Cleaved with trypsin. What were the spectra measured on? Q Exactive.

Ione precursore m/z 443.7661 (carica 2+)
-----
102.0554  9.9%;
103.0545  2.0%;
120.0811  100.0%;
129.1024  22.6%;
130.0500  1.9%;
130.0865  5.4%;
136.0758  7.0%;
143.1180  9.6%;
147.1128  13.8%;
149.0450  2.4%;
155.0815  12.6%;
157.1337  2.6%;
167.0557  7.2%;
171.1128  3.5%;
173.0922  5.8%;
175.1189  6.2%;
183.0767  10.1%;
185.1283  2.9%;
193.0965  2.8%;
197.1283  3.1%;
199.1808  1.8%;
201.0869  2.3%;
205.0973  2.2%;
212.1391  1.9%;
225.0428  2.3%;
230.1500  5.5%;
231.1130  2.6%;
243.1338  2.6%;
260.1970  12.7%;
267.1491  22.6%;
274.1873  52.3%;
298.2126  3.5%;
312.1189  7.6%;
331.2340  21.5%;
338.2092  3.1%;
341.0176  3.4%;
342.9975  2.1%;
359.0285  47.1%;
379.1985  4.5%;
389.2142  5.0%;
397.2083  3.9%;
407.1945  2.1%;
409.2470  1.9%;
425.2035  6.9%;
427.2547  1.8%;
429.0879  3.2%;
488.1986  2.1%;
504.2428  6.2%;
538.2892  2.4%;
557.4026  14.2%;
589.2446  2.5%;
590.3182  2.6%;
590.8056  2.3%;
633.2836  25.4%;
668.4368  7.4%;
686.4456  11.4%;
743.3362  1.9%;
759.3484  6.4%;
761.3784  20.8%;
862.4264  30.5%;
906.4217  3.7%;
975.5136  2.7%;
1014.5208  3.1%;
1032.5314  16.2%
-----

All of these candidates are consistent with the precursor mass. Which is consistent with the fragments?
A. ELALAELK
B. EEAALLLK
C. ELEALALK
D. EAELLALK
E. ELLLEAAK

Chosen: D (EAELLALK). Series b and y, matched ions: 4 for A, 3 for B, 4 for C, 6 for D and 2 for E.

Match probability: 0.99
Assignments:
| m/z | ion |
|---|---|
| 102.06 | a1 |
| 129.10 | y1-18 |
| 130.09 | y1-17 |
| 147.11 | y1 |
| 173.09 | a2 |
| 183.08 | b2-18 |
| 201.09 | b2 |
| 260.20 | y2 |
| 298.21 | internal-LLA |
| 312.12 | b3-18 |
| 331.23 | y3 |
| 425.20 | b4-18 |
| 427.25 | internal-AELL |
| 538.29 | b5-18 |
| 557.40 | y5 |
| 668.44 | y6-18 |
| 686.45 | y6 |
Probable co-eluting peptide: FFGLTKEDDVR (3+, m/z 442.89): y1 175.12, y2 274.19, y3 389.21, y4 504.24, y5 633.28, y6 761.38, y7 862.43, y8 975.51, y9 1032.53